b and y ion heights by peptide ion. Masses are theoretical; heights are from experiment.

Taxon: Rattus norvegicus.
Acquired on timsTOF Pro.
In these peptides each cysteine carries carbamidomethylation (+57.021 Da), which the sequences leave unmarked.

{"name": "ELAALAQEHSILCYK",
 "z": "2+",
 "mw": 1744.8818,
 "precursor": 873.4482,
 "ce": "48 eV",
 "ions": {"310.176": [683, "y2"], "385.208": [951, "b4"], "470.207": [646, "y3"], "569.329": [1000, "b6"], "583.291": [378, "y4"], "783.407": [439, "y6"], "920.466": [561, "y7"], "1049.508": [720, "y8"], "1177.567": [610, "y9"], "1248.604": [671, "y10"], "1276.690": [439, "b12"], "1361.688": [671, "y11"]}}

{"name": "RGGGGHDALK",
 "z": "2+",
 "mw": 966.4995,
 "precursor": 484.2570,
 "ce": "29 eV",
 "ions": {"260.197": [265, "y2"], "328.173": [66, "b4"], "331.234": [1000, "y3"], "385.194": [543, "b5"], "522.253": [695, "b6"], "637.280": [775, "b7"], "640.341": [265, "y6"], "708.317": [556, "b8"], "811.406": [371, "y9"], "821.401": [457, "b9"]}}

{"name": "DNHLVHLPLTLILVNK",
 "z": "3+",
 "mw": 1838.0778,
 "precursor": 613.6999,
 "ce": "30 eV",
 "ions": {"367.136": [1000, "b3"], "480.220": [963, "b4"], "699.476": [305, "y6"], "716.347": [683, "b6"], "800.524": [805, "y7"], "829.432": [708, "b7"], "1010.661": [537, "y9"]}}

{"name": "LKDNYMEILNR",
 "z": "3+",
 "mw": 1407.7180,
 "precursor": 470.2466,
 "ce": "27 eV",
 "ions": {"402.246": [368, "y3"], "515.330": [1000, "y4"], "634.320": [379, "b5"], "644.373": [516, "y5"], "648.324": [505, "y10++"], "775.413": [453, "y6"], "894.403": [442, "b7"]}}

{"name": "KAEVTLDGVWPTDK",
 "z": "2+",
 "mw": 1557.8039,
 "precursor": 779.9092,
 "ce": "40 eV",
 "ions": {"262.140": [667, "y2"], "329.182": [159, "b3"], "428.250": [707, "b4"], "460.240": [651, "y4"], "529.298": [1000, "b5"], "642.382": [405, "b6"], "646.320": [508, "y5"], "745.388": [373, "y6"], "757.409": [206, "b7"], "802.409": [563, "y7"], "814.430": [500, "b8"], "913.499": [444, "b9"], "917.436": [492, "y8"], "1030.520": [437, "y9"], "1099.578": [421, "b10"], "1131.568": [341, "y10"], "1359.679": [278, "y12"], "1430.716": [381, "y13"]}}

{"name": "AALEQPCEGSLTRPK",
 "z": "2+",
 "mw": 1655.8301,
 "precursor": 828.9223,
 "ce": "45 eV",
 "ions": {"256.166": [753, "b3"], "385.208": [790, "b4"], "701.430": [568, "y6"], "758.452": [1000, "y7"], "887.495": [407, "y8"], "1144.578": [839, "y10"], "1272.636": [123, "y11"]}}

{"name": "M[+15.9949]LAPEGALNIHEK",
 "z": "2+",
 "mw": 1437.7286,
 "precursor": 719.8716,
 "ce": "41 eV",
 "ions": {"261.127": [570, "b2"], "332.164": [869, "b3"], "413.214": [411, "y3"], "526.298": [523, "y4"], "558.259": [654, "b5"], "615.281": [1000, "b6"], "640.341": [402, "y5"], "686.318": [84, "b7"], "753.425": [458, "y6"], "881.484": [570, "y8"], "1010.527": [542, "y9"], "1026.529": [355, "b10"], "1107.579": [991, "y10"], "1178.616": [439, "y11"]}}

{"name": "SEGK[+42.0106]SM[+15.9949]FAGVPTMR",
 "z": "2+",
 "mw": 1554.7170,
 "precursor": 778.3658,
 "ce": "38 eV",
 "ions": {"274.103": [215, "b3"], "306.159": [151, "y2"], "407.207": [354, "y3"], "444.209": [482, "b4"], "504.260": [1000, "y4"], "531.241": [243, "b5"], "603.328": [303, "y5"], "660.350": [359, "y6"], "678.276": [251, "b6"], "731.387": [255, "y7"], "825.345": [96, "b7"], "878.455": [474, "y8"], "896.382": [163, "b8"], "953.403": [112, "b9"], "1025.491": [163, "y9"], "1052.472": [339, "b10"], "1112.523": [219, "y10"], "1339.650": [339, "y12"]}}

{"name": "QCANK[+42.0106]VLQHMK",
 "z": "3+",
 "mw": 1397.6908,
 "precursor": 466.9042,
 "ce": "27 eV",
 "ions": {"322.645": [701, "b5++"], "328.681": [636, "y5++"], "378.215": [624, "y6++"], "415.212": [591, "y3"], "463.268": [364, "y7++"], "474.177": [318, "b4"], "520.289": [766, "y8++"], "543.271": [636, "y4"], "555.808": [721, "y9++"], "635.823": [559, "y10++"], "644.282": [532, "b5"], "656.355": [1000, "y5"], "743.350": [312, "b6"], "755.423": [701, "y6"], "856.435": [253, "b7"], "925.529": [416, "y7"], "984.493": [136, "b8"], "1039.572": [325, "y8"]}}

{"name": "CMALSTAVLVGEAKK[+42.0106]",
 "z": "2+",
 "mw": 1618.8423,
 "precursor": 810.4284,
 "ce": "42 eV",
 "ions": {"292.078": [282, "b2"], "317.218": [222, "y2"], "363.116": [547, "b3"], "388.255": [140, "y3"], "476.200": [390, "b4"], "517.298": [171, "y4"], "563.232": [122, "b5"], "574.320": [1000, "y5"], "664.279": [179, "b6"], "673.388": [293, "y6"], "735.316": [222, "b7"], "786.472": [604, "y7"], "834.385": [142, "b8"], "885.540": [140, "y8"], "947.469": [71, "b9"], "956.578": [376, "y9"], "1057.625": [71, "y10"], "1144.657": [222, "y11"], "1232.601": [114, "b12"], "1257.741": [214, "y12"], "1328.778": [105, "y13"]}}

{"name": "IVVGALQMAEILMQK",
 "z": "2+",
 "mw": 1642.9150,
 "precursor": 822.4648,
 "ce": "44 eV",
 "ions": {"213.160": [675, "b2"], "275.171": [684, "y2"], "312.228": [447, "b3"], "369.250": [465, "b4"], "440.287": [562, "b5"], "519.296": [1000, "y4"], "553.371": [482, "b6"], "632.380": [430, "y5"], "681.429": [438, "b7"], "761.423": [518, "y6"], "812.470": [395, "b8"], "832.460": [526, "y7"], "883.507": [105, "b9"], "963.500": [509, "y8"], "1012.550": [79, "b10"], "1091.559": [482, "y9"], "1204.643": [324, "y10"], "1275.680": [333, "y11"], "1332.701": [474, "y12"], "1369.758": [518, "b13"], "1431.770": [412, "y13"]}}